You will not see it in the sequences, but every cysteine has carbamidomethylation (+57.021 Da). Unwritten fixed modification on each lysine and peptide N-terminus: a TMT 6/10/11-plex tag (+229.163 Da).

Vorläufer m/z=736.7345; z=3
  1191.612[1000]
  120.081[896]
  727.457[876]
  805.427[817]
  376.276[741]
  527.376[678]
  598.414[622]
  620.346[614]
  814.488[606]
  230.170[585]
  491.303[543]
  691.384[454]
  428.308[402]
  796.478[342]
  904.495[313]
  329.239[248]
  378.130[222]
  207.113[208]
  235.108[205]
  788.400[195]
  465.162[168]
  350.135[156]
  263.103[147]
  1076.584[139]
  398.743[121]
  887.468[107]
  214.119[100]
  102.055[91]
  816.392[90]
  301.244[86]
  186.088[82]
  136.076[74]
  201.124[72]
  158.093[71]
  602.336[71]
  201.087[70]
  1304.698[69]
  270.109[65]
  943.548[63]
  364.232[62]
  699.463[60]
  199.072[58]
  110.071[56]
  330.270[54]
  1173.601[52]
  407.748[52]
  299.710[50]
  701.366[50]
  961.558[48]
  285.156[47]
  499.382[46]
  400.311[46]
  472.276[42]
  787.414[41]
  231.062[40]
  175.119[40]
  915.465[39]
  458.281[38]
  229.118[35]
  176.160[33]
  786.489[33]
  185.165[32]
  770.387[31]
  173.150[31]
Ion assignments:
102.055,imm. E
120.081,imm. F
158.093,internal-NA-CO
186.088,internal-NA
201.087,internal-AE
201.124,internal-DI-CO
207.113,internal-SF-CO
214.119,internal-VN
229.118,internal-DI
230.170,tag ion
231.062,internal-DD
235.108,internal-SF
263.103,internal-FD
285.156,internal-VNA
301.244,a1
329.239,b1
350.135,internal-SFD
376.276,y1
378.130,internal-FDD
400.311,a2
428.308,b2
465.162,internal-SFDD
491.303,y2
499.382,a3
527.376,b3
598.414,b4
602.336,y3-H2O
620.346,y3
691.384,y4
699.463,a5
727.457,b5
786.489,a6
787.414,y5-H2O
788.400,y5-NH3
796.478,b6-H2O
805.427,y5
814.488,b6
887.468,y6-NH3
904.495,y6
943.548,b7-H2O
961.558,b7
1076.584,b8
1173.601,b9-H2O
1191.612,b9
1304.698,b10
Possible sequences:
1) VVVAESFDDIVNAEDK [secure, 99%]
Molecular formula: C92[13C]8H160N20[15N]2O33; Error: +4.0 ppm; Backbone bonds with an ion: 15 of 15; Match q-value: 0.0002; Protein match: Protein disulfide-isomerase A3 (Pdia3, P11598); Position in protein: 380-395; Protein's organism: Rattus norvegicus

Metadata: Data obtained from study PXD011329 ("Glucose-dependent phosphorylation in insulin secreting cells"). Sampled organism(s): Rattus norvegicus. The sample: strain: INS-1E; material: cell lysate; medium: Krebs-Ringer bicarbonate HEPES buffer; extract: TiO2 phosphopeptide-enriched; multiplexed conditions: high glucose 16.7 mM and low glucose 2.5 mM at 5, 30 and 60 min. enzyme=trypsin. Mass spectrometer: LTQ Orbitrap Elite.